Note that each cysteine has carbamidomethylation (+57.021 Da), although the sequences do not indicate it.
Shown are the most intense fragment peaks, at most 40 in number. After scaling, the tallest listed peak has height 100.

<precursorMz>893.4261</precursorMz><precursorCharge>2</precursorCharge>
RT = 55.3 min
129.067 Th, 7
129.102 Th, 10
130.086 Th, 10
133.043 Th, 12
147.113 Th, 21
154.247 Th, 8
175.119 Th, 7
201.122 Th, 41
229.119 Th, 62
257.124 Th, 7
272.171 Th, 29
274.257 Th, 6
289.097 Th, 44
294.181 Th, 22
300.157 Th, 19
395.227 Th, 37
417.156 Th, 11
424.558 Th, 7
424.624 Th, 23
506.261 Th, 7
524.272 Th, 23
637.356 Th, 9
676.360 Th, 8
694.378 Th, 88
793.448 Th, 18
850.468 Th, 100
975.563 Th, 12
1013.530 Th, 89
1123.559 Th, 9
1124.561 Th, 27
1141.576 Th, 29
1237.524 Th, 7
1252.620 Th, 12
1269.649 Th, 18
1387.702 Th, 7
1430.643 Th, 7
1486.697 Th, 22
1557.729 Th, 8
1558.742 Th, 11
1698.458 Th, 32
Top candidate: VEAGCQQYGVGLETFK
Match confidence: almost certain
Modified residues: only the fixed ones
Precursor mass error: -1.5 ppm
Matched intensity: 83%
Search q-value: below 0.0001
Species: Drosophila melanogaster
Precursor neutral mass: 1784.838 Da
Order taken from the database: V1-E2, G4-C5
Peak labels: 147.113 is y1; 294.181 is y2; 395.227 is y3; 524.272 is y4; 637.356 is y5; 694.378 is y6; 793.448 is y7; 850.468 is y8; 1013.530 is y9; 1141.576 is y10; 1269.649 is y11; 1486.697 is y13; 1557.729 is y14; 229.119 is b2; 300.157 is b3; 129.102 is y1-H2O; 130.086 is y1-NH3; 506.261 is y4-H2O; 676.360 is y6-H2O; 1124.561 is y10-NH3; 1252.620 is y11-NH3; 201.122 is a2; 129.067 is internal AG; 257.124 is internal QQ; 289.097 is internal CQ; 417.156 is internal CQQ; 133.043 is imm(C(cam)); 1558.742 is y14 isotope

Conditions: The biological source of the sample is Drosophila melanogaster. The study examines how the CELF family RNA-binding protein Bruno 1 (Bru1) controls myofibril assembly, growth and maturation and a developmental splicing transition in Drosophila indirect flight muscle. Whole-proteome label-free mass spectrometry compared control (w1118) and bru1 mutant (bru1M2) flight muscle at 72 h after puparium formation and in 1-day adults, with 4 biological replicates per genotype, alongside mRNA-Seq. Sample details: material: flight muscle. The digestion used trypsin. The instrument in this experiment was Q Exactive HF; ions were fragmented by HCD.